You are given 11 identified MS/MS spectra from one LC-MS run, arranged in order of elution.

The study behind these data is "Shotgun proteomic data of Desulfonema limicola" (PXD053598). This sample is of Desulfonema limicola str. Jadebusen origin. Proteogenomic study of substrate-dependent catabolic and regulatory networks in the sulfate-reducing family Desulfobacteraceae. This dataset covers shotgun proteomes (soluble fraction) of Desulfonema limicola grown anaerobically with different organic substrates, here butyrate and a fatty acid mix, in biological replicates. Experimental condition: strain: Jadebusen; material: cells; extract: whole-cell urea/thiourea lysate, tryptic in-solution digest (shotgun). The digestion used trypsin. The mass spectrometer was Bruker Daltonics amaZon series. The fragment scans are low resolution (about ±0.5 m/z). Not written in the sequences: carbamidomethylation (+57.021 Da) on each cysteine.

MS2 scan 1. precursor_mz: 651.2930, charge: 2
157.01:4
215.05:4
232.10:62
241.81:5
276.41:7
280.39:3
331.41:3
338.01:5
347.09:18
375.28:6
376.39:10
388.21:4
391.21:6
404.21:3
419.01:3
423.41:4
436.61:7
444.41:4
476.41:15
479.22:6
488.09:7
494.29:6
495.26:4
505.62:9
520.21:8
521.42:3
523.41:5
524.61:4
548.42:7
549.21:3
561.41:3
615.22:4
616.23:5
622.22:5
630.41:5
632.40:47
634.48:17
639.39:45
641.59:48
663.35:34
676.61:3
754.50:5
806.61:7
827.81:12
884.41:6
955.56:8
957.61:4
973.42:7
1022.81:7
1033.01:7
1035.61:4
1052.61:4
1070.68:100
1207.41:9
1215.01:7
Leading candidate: YVREDYEDGR
Match probability: 99%
Chemical formula: C55H80N16O21 | Precursor mass error: +2.3 ppm | Matched intensity: 47% | Stretches of unproven order: Y1-E4, G9-R10
Annotated peaks: 232.10 -> y2 | 347.09 -> y3 | 476.41 -> y4 | 548.42 -> b4 | 639.39 -> y5 | 663.35 -> b5 | 754.50 -> y6 | 955.56 -> b7 | 1052.61 -> b8-18 | 1070.68 -> b8

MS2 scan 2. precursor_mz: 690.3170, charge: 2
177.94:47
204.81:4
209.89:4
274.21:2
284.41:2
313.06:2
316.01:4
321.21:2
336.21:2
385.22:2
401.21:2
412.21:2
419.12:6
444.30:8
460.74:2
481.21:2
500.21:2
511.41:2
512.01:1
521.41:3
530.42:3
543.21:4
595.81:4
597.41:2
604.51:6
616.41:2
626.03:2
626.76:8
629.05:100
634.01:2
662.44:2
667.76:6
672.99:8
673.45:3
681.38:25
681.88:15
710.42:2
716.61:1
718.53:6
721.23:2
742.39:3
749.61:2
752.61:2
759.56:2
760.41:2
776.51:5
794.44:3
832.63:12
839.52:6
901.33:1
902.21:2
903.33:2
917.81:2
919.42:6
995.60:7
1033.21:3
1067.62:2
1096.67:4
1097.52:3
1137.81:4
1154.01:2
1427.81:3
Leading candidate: GPETYNNCPTVK
Match probability: 99%
Chemical formula: C58H90N16O21S | Precursor mass error: +0.5 ppm | Matched intensity: 23% | Stretches of unproven order: G1-E3, P9-K12
Annotated peaks: 385.22 -> b4 | 444.30 -> y4 | 530.42 -> b5-18 | 604.51 -> y5 | 662.44 -> b6 | 681.38 -> parent-18^2+ | 718.53 -> y6 | 776.51 -> b7 | 832.63 -> y7 | 919.42 -> b8-17 | 995.60 -> y8 | 1096.67 -> y9

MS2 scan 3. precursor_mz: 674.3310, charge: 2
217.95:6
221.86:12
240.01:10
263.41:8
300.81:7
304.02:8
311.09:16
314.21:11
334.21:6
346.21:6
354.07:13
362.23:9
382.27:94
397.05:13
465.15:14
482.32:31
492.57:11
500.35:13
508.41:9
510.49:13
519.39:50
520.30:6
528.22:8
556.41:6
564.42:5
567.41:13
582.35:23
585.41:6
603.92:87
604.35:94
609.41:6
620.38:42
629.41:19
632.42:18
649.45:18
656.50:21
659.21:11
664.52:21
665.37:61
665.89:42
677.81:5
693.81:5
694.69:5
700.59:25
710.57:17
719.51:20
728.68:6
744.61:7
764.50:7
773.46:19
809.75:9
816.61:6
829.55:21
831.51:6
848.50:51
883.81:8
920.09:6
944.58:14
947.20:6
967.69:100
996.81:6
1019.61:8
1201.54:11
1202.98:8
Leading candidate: ALESVEVTDEQK
Match probability: 99%
Chemical formula: C56H94N14O24 | Precursor mass error: -6.7 ppm | Matched intensity: 32% | Stretches of unproven order: A1-L2, S4-V5, E10-Q11
Annotated peaks: 314.21 -> b3 | 482.32 -> b5-18 | 500.35 -> b5 | 519.39 -> y4 | 520.30 -> y4 isotope | 582.35 -> y10^2+ | 620.38 -> y5 | 629.41 -> b6 | 665.37 -> parent-18^2+ | 710.57 -> b7-18 | 719.51 -> y6 | 728.68 -> b7 | 829.55 -> b8 | 831.51 -> y7-17 | 848.50 -> y7 | 944.58 -> b9 | 1201.54 -> b11

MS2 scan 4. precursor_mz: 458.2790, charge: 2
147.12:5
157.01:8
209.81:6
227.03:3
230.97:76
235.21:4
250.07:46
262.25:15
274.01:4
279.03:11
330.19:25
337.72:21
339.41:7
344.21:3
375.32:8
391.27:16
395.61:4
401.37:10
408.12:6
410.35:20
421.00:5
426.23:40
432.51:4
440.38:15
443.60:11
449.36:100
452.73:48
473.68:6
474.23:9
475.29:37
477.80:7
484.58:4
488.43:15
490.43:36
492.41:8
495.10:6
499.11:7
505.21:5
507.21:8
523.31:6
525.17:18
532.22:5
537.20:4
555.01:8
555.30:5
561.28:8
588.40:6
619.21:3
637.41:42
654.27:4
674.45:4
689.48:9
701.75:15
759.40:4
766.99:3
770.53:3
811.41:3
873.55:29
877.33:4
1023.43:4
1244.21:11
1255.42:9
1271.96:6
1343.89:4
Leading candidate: LIKAVEDK
Match probability: 99%
Chemical formula: C41H74N10O13 | Precursor mass error: -0.3 ppm | Matched intensity: 30% | Stretches of unproven order: none
Annotated peaks: 147.12 -> y1 | 262.25 -> y2 | 391.27 -> y3 | 426.23 -> b4 | 449.36 -> parent-18^2+ | 490.43 -> y4 | 561.28 -> y5 | 637.41 -> b6-17 | 689.48 -> y6

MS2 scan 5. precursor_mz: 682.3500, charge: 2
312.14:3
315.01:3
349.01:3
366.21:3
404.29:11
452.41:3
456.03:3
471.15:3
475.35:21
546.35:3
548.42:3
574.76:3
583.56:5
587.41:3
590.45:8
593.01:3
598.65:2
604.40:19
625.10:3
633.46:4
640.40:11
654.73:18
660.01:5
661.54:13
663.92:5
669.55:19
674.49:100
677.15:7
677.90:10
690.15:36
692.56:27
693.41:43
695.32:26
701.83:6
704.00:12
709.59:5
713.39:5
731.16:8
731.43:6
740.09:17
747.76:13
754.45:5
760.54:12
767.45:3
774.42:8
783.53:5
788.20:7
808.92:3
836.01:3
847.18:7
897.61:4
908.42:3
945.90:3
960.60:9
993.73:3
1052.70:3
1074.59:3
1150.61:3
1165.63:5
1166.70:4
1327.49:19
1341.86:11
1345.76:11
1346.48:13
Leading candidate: VVLDYVAEANDR
Match probability: 90%
Chemical formula: C59H94N16O21 | Precursor mass error: +5.5 ppm | Matched intensity: 17% | Stretches of unproven order: D4-Y5, V6-A7, D11-R12
Annotated peaks: 404.29 -> y3 | 475.35 -> y4 | 583.56 -> y10^2+ | 587.41 -> y5-17 | 590.45 -> b5 | 604.40 -> y5 | 760.54 -> b7 | 774.42 -> y7 | 960.60 -> b9 | 1052.70 -> y9 | 1074.59 -> b10 | 1165.63 -> y10 | 1166.70 -> y10 isotope

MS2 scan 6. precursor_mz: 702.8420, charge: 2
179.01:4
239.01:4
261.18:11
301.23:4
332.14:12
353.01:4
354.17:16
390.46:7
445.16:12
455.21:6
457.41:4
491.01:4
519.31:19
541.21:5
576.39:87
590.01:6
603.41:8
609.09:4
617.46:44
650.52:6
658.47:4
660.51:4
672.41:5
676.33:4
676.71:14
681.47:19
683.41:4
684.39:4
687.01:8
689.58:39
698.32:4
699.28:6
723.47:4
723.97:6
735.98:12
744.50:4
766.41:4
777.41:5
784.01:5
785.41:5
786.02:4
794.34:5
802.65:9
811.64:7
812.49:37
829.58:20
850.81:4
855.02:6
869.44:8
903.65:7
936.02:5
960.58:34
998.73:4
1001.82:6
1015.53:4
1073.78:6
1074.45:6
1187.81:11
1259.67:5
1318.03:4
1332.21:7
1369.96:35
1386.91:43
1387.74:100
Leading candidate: GNCIGTLLGEENK
Match probability: 99%
Chemical formula: C57H97N17O22S | Precursor mass error: -1.4 ppm | Matched intensity: 48% | Stretches of unproven order: G1-N2, N12-K13
Annotated peaks: 261.18 -> y2 | 332.14 -> b3 | 390.46 -> y3 | 445.16 -> b4 | 519.31 -> y4 | 576.39 -> y5 | 603.41 -> b6 | 617.46 -> y11^2+ | 672.41 -> y6-17 | 689.58 -> y6 | 698.32 -> b7-18 | 699.28 -> b7-17 | 802.65 -> y7 | 811.64 -> b8-18 | 812.49 -> b8-17 | 829.58 -> b8 | 869.44 -> b9-17 | 903.65 -> y8 | 960.58 -> y9 | 1015.53 -> b10 | 1073.78 -> y10

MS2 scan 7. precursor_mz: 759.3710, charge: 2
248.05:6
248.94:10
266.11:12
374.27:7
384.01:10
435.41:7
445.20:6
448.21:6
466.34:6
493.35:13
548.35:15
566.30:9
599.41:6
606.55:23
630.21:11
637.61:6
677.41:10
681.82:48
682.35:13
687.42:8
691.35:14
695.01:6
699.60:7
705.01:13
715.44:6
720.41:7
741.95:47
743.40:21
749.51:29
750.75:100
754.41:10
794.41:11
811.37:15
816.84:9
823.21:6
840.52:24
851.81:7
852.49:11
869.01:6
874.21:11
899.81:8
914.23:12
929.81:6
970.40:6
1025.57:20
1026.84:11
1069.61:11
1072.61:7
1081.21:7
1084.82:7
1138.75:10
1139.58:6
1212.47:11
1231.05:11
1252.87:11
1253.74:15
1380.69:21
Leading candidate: HQNIITNMMMER
Match probability: 99%
Chemical formula: C61H104N20O19S3 | Precursor mass error: +21.4 ppm | Matched intensity: 40% | Stretches of unproven order: N7-M8, M10-R12
Annotated peaks: 266.11 -> b2 | 435.41 -> y3 | 493.35 -> b4 | 548.35 -> y4-18 | 566.30 -> y4 | 606.55 -> b5 | 681.82 -> y11-18^2+ | 750.75 -> parent-18^2+ | 794.41 -> y6-17 | 811.37 -> y6 | 1025.57 -> y8 | 1138.75 -> y9 | 1139.58 -> y9 isotope | 1380.69 -> y11

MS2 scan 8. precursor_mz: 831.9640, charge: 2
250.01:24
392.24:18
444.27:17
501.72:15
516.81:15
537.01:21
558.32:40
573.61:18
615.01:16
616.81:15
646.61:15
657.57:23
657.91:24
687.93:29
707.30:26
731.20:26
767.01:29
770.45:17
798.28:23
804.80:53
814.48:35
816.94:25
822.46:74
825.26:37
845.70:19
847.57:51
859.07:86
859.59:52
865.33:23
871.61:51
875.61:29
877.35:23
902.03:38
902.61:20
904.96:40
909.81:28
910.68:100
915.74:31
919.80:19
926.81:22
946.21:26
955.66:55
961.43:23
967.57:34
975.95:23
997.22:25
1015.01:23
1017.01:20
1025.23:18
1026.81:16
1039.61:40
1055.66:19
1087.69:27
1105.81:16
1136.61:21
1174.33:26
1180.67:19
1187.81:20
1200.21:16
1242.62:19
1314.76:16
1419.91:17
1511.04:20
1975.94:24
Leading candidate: GAGFQFVDAIVGGSIPK
Match probability: 99%
Chemical formula: C77H119N19O22 | Precursor mass error: +21.5 ppm | Matched intensity: 15% | Stretches of unproven order: G1-F6, G12-I15, P16-K17
Annotated peaks: 444.27 -> y4 or b5-17 | 558.32 -> y6 | 657.57 -> y7 | 707.30 -> b7 | 770.45 -> y8 | 822.46 -> b8 | 1055.66 -> y11 | 1087.69 -> b11-18 | 1105.81 -> b11 | 1419.91 -> b15

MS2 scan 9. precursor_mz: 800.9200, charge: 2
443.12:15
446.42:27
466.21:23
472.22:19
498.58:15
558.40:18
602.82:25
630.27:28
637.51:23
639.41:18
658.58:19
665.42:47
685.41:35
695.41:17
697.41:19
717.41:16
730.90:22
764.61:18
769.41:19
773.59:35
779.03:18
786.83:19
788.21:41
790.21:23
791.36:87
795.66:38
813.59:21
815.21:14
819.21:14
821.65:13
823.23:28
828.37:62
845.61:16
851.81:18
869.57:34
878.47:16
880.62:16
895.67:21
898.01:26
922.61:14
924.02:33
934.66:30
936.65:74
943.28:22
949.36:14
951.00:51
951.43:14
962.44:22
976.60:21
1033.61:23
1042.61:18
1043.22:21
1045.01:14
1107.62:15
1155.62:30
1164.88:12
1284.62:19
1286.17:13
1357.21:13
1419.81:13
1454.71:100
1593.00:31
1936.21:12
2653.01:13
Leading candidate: SSYVDIYDVLEGIK
Match probability: 99%
Chemical formula: C73H113N15O25 | Precursor mass error: +13.9 ppm | Matched intensity: 30% | Stretches of unproven order: S1-V4, D5-I6, G12-I13
Annotated peaks: 446.42 -> y4 | 637.51 -> a6 | 658.58 -> y6 | 665.42 -> b6 | 773.59 -> y7 | 828.37 -> b7 | 936.65 -> y8 | 943.28 -> b8 | 1042.61 -> b9 | 1155.62 -> b10 | 1164.88 -> y10 | 1284.62 -> b11 | 1454.71 -> b13

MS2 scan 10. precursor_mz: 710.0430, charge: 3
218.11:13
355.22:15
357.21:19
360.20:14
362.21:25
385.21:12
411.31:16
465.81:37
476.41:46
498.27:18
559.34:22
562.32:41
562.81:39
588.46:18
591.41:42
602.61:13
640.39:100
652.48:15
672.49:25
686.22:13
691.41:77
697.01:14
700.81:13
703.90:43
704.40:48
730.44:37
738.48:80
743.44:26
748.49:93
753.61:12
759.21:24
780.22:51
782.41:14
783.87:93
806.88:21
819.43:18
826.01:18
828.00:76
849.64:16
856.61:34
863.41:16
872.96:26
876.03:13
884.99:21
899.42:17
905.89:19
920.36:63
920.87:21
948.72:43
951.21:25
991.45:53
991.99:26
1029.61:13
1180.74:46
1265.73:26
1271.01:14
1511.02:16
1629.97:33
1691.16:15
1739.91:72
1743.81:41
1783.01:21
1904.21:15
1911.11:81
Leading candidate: DIGVINNVELIVTDASDAAAK
Match probability: 99%
Chemical formula: C91H154N24O34 | Precursor mass error: +0.6 ppm | Matched intensity: 42% | Stretches of unproven order: D1-V4, N7-V8, E9-I11, D14-A15, S16-D17
Annotated peaks: 218.11 -> y2 | 357.21 -> a4 | 360.20 -> y4 | 385.21 -> b4 | 498.27 -> b5 | 562.32 -> y6 | 640.39 -> b12^2+ | 652.48 -> y13^2+ | 704.40 -> parent-18^3+ | 748.49 -> y8 | 759.21 -> y15^2+ | 783.87 -> b15^2+ | 849.64 -> y9 | 876.03 -> b17-18^2+ | 884.99 -> b17^2+ | 920.36 -> b18^2+ | 948.72 -> y10 | 991.45 -> b20^2+ | 1180.74 -> b11 | 1743.81 -> y17 | 1911.11 -> b19

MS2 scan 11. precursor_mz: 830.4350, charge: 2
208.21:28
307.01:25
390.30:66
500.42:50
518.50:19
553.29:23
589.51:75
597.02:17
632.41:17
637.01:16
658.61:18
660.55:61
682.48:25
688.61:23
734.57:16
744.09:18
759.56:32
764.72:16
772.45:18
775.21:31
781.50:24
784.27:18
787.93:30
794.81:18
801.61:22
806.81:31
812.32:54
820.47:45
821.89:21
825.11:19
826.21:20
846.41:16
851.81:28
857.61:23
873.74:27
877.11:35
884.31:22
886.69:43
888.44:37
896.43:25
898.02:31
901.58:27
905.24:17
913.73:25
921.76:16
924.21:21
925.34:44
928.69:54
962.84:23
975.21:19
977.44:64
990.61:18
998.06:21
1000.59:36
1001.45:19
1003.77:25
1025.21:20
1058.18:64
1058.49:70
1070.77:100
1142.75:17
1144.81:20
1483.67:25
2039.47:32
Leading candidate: IDVTDIMLVAAQWGK
Match probability: 99%
Chemical formula: C75H122N18O22S | Precursor mass error: -8.9 ppm | Matched intensity: 22% | Stretches of unproven order: I1-I6, M7-L8, W13-K15
Annotated peaks: 390.30 -> y3 | 500.42 -> y4-18 | 518.50 -> y4 | 589.51 -> y5 | 660.55 -> y6 | 759.56 -> y7 | 901.58 -> b8 | 1000.59 -> b9 | 1001.45 -> b9 isotope | 1003.77 -> y9 | 1142.75 -> b11